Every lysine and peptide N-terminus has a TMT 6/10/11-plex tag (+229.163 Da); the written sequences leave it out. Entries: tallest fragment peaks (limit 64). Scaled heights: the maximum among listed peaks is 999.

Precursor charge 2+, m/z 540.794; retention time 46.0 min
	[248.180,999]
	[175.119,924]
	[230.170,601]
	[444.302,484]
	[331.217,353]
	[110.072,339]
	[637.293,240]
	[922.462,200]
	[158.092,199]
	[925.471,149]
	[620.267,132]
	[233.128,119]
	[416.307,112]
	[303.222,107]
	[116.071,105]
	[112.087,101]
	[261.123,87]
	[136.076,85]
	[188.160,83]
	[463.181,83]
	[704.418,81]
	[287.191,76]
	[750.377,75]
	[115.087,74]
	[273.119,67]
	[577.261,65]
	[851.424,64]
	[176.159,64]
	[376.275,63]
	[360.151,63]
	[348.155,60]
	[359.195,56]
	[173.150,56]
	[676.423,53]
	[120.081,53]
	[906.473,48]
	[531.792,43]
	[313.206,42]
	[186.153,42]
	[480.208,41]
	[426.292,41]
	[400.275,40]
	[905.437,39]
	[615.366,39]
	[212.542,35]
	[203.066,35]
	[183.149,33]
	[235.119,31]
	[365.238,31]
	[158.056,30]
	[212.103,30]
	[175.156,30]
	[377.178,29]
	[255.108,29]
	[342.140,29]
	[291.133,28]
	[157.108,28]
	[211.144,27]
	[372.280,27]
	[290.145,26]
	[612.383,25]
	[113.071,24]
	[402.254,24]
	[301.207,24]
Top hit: TIPYSDR
Estimated probability: 99%
Modifications: only the fixed ones | Calculated mass: 1079.5814 Da | Intensity explained: 58% | Backbone bonds with an ion: 5 of 6 | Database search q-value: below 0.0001 | From protein: MICOS complex subunit MIC60 (IMMT, F6R6Y0) | Residues: 78-84 | Species: Equus caballus | Measured neutral mass: 1079.573 Da
Matched peaks: 112.087 is Imm-R-NH3, 136.076 is Imm-Y, 157.108 is y1-H2O, 158.092 is y1-NH3, 175.119 is y1, 183.149 is int(IP-CO), 203.066 is int(SD), 211.144 is int(IP), 230.170 is cleaved tag, 233.128 is int(PY-CO), 261.123 is int(PY), 273.119 is y2-NH3, 290.145 is y2, 303.222 is a1, 331.217 is b1, 348.155 is int(PYS), 360.151 is y3-NH3, 377.178 is y3, 416.307 is a2, 426.292 is b2-H2O, 444.302 is b2, 463.181 is int(PYSD), 531.792 is prec-H2O^2+, 620.267 is y5-NH3, 637.293 is y5, 676.423 is a4, 704.418 is b4, 750.377 is y6, 906.473 is b6

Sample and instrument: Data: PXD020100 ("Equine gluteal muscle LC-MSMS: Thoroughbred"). Derived from Equus caballus. Peptides were generated by digestion with trypsin. Mass spectrometer: Q Exactive HF.